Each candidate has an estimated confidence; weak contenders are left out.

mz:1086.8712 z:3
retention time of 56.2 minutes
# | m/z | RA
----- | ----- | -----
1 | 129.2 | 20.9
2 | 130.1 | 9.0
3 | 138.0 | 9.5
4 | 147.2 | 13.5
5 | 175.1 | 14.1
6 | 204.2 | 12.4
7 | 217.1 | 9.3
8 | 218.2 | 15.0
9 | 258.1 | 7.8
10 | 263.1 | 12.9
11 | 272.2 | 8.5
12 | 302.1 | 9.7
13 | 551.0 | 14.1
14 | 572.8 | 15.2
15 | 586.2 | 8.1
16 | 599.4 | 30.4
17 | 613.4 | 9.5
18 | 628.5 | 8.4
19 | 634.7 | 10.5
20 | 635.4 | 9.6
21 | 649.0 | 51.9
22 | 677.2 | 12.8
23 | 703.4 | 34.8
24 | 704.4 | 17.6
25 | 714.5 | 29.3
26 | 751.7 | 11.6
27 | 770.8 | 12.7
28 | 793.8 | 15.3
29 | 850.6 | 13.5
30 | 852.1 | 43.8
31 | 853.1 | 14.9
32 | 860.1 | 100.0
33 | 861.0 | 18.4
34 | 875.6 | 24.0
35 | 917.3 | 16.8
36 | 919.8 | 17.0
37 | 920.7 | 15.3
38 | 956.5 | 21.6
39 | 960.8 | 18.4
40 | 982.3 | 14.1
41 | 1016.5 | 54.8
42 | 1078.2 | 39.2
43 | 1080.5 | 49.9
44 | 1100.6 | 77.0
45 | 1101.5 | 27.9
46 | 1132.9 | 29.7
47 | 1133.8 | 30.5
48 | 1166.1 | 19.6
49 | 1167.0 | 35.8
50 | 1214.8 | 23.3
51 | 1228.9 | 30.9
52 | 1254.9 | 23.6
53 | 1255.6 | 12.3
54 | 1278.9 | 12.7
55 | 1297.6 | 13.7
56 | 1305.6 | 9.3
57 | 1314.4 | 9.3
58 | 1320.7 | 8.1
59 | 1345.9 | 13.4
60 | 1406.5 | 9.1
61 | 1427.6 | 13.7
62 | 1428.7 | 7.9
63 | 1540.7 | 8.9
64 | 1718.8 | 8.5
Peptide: YVESPRVPGDPVMIPFGEGSKPSEPSATEAK (prob. 0.99)
Mods: none | Precursor mass error: +0.1 ppm | Cleavages seen: 13 of 30 | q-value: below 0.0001 | Taxon: Mus musculus | Order not fixed by the main ion series: Y1-V2, E3-P8, G9-D10, P15-S20, P22-E24, P25-A27, T28-E29
Peaks accounted for: y1-H2O 129.2; y1 147.2; y2 218.2; b2 263.1; b10^2 551.0; y11^2 572.8; b11^2 599.4; b12^2 649.0; y7 703.4; y7 iso1 704.4; b13^2 or b6-H2O 714.5; b14^2 770.8; y17^2 860.1; y19^2 982.3; y10 1016.5; y21^2 1080.5; b10 1100.6; b10 iso1 1101.5; y23^2 1166.1; b24^2 1278.9; b27^2 1406.5; b13 1427.6; b13 iso1 1428.7; b14 1540.7; y17 1718.8

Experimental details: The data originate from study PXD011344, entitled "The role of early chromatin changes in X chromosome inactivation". Species of origin: Mus musculus. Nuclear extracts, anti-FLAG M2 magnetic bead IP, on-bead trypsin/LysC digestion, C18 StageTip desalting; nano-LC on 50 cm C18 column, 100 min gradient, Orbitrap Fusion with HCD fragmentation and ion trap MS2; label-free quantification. Experimental condition: strain: TX1072 female embryonic stem cell line or derived clone; material: embryonic stem cell nuclear extract; extract: anti-FLAG immunoprecipitation, on-bead digest. Proteolysis was carried out with trypsin. Fragmentation was carried out by HCD, with Orbitrap Fusion as the instrument. Expect fragment mass errors of up to 0.5 m/z.